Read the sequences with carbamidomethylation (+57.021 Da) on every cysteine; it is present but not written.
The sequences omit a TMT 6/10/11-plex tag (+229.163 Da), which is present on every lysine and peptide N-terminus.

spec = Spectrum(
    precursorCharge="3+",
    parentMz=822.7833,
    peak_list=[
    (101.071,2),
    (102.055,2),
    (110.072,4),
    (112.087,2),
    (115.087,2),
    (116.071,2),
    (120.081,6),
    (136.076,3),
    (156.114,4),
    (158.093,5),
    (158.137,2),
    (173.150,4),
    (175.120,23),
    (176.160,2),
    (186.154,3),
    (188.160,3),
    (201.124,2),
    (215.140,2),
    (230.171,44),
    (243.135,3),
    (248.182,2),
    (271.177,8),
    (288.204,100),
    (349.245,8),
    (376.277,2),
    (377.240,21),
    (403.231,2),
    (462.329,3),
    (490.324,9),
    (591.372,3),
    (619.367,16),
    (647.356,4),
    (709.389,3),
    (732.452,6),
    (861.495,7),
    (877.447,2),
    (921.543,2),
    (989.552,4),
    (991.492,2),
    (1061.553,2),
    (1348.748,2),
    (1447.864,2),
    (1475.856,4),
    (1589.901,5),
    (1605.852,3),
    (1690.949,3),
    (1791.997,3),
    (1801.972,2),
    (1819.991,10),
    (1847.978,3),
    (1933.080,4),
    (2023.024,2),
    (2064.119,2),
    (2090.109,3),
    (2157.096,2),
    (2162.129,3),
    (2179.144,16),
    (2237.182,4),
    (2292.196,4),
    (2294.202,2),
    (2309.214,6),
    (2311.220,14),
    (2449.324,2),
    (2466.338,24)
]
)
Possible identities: {"FIELEQEKNTELMDLR": 0.99}
Elemental formula: C103[13C]8H182N24[15N]2O34S; Mass error: +1.6 ppm; Matched intensity: 83%; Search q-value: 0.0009; From protein: A-kinase anchor protein 9 (AKAP9, Q99996); Taxon: Homo sapiens; Measured neutral mass: 2465.328 Da
Matched peaks: {"288.204": "y2", "230.171": "tag ion", "2466.338": "parent", "175.120": "y1", "377.240": "b1", "2179.144": "b14", "619.367": "b3", "1819.991": "b11", "490.324": "b2", "349.245": "a1", "271.177": "y2-NH3", "861.495": "b5", "732.452": "b4", "120.081": "imm F", "158.093": "y1-NH3", "1589.901": "b9", "647.356": "y5", "1933.080": "b12", "989.552": "b6", "1475.856": "b8", "2090.109": "y15", "462.329": "a2", "1847.978": "y13", "2162.129": "b14-NH3", "1791.997": "a11", "591.372": "a3", "243.135": "internal IE", "1690.949": "b10", "1605.852": "y11", "102.055": "imm E", "991.492": "y8", "1348.748": "y9", "101.071": "imm Q", "112.087": "imm R-NH3", "1801.972": "b11-H2O", "877.447": "y7", "1447.864": "a8", "403.231": "y3", "215.140": "internal IE-CO", "2064.119": "b13"}

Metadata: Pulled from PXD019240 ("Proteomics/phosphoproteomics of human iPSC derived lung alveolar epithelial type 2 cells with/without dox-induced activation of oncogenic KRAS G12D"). Sample source (organism): Homo sapiens. Conditions of this sample: strain: iPSC line with NKX2-1 GFP and SFTPC tdTomato reporters; material: iPSC-derived alveolar epithelial type 2 cells; genotype: doxycycline-inducible KRAS G12D in AAVS1; extract: whole proteome; tmt mix: doxycycline vs vehicle. Cleaved with trypsin. The peptides were measured on Q Exactive HF-X. Note that fragments of known charge are reported as if singly charged.